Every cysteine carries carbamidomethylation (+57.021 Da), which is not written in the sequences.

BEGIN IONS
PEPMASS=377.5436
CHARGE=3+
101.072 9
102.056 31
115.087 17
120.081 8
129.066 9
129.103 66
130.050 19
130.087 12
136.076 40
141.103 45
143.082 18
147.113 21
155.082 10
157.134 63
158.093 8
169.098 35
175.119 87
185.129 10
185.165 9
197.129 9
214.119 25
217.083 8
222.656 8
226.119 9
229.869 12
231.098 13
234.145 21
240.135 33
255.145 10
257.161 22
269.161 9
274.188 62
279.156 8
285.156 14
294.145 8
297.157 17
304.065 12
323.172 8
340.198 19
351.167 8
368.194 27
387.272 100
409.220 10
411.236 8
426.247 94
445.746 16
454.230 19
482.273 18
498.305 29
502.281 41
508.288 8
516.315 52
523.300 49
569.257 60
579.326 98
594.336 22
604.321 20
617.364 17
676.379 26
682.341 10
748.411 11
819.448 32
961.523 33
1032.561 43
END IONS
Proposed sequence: QKGAETELVR
Posterior probability: 99%
Mods: none | Formula: C47H83N15O17 | Matched intensity: 30% | Cleavages seen: 6 of 9 | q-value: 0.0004 | Source protein: 28S rRNA (cytosine-C(5))-methyltransferase (Nop2, Q922K7)
What each peak is:
ion	m/z
a1	101.072
immonium E	102.056
b2-H2O(2+)	120.081
y1-NH3	158.093
y1	175.119
b2-NH3	240.135
b2	257.161
y2	274.188
b3-NH3	297.157
b4-NH3	368.194
y3	387.272
y4-H2O	498.305
y4	516.315
y5	617.364

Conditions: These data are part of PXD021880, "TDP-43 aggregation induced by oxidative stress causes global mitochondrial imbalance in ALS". The material is from Mus musculus. Proteins were proteolysed with trypsin. Tandem mass spectra were obtained on Q Exactive HF. Fragments with a clear isotope pattern were recalculated as singly charged ions.